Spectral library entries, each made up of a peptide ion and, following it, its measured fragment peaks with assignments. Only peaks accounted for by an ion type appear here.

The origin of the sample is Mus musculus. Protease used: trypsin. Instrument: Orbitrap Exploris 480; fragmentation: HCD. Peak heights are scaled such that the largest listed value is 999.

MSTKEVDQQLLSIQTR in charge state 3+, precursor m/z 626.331
    (173.129,24) [LS-CO internal]
    (175.119,46) [y1]
    (191.085,52) [a2]
    (201.123,30) [LS internal]
    (219.080,65) [b2]
    (244.093,36) [DQ internal]
    (257.125,20) [QQ internal]
    (276.167,37) [y2]
    (387.199,26) [y3-NH3]
    (396.185,25) [b7(2+)]
    (404.225,112) [y3]
    (451.702,27) [b8-NH3(2+)]
    (460.214,90) [b8(2+)]
    (470.780,22) [y8-H2O(2+)]
    (515.731,60) [b9-NH3(2+)]
    (517.309,166) [y4]
    (524.242,140) [b9(2+)]
    (559.259,23) [b5-H2O]
    (577.267,45) [b5]
    (580.788,29) [b10(2+)]
    (604.341,887) [y5]
    (676.332,89) [b6]
    (699.414,39) [y6-H2O]
    (717.425,999) [y6]
    (773.347,21) [b7-H2O]
    (791.359,126) [b7]
    (830.511,407) [y7]
    (864.956,28) [y15-NH3(2+)]
    (873.472,20) [y15(2+)]
    (901.410,31) [b8-H2O]
    (902.393,28) [b8-NH3]
    (919.419,143) [b8]
    (941.548,37) [y8-NH3]
    (958.569,91) [y8]
    (1029.478,42) [b9-H2O]
    (1030.453,58) [b9-NH3]
    (1047.478,178) [b9]
    (1143.536,25) [b10-NH3]
    (1160.554,47) [b10]
Est. probability: 99%